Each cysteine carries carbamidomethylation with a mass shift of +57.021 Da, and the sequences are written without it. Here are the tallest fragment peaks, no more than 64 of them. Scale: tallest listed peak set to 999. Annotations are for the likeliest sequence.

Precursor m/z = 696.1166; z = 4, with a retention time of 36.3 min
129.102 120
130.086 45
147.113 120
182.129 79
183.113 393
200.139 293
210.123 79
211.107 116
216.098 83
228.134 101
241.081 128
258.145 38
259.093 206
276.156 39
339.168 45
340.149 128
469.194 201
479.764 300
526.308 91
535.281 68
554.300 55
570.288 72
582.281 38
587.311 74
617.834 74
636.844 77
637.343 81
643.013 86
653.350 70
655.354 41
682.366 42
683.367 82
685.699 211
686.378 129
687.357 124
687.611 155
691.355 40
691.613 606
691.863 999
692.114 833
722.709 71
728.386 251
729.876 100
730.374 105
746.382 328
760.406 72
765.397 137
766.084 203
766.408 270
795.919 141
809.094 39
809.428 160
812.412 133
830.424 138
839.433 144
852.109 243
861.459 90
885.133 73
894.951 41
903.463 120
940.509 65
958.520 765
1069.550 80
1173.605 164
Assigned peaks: y1 = 147.113, y2 = 276.156, y8 = 958.520, y8^2+ = 479.764, y10 = 1173.605, y10^2+ = 587.311, y11^2+ = 636.844, y13^2+ = 729.876, y14^2+ = 765.397, y17^3+ = 643.013, y18^3+ = 685.699, y19^3+ = 728.386, y20^3+ = 766.084, y21^3+ = 809.094, y22^3+ = 852.109, y23^3+ = 885.133, b2 = 228.134, y1-18 = 129.102, y1-17 = 130.086, y2-18 = 258.145, y8-18 = 940.509, y9-17 = 1069.550, y9-17^2+ = 535.281, b2-18 = 210.123, b2-17 = 211.107, b3-18 = 339.168, b3-17 = 340.149, b4-17 = 469.194, b5-17 = 582.281, b10-18^2+ = 617.834, b11-18^2+ = 653.350, b13-18^2+ = 746.382, b14-18^2+ = 795.919, b15-18^2+ = 839.433, b16-18^2+ = 903.463, a2 = 200.139, p-18^4+ = 691.613, p-17^4+ = 691.863, internal-SQ = 216.098, internal-EE-18 = 241.081, internal-EE = 259.093, internal-LQQR = 526.308, internal-PSKEQ = 570.288, y11^2+ isotope = 637.343, p-17^4+ isotope = 692.114, y13^2+ isotope = 730.374
Peptide: QVEELQQRIQAGEVSQPSKEQLEK (99%)
PTMs: none
Molecular formula: C117H197N35O43
Precursor mass error: +2.5 ppm
Bonds covered: 14 of 23
Neutral mass: 2780.437 Da
Order not fixed by the main ion series: R8-Q10, G12-E13, S15-Q16, P17-L22

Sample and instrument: Taxonomy: Homo sapiens. Digestion: trypsin. Fragmented using HCD.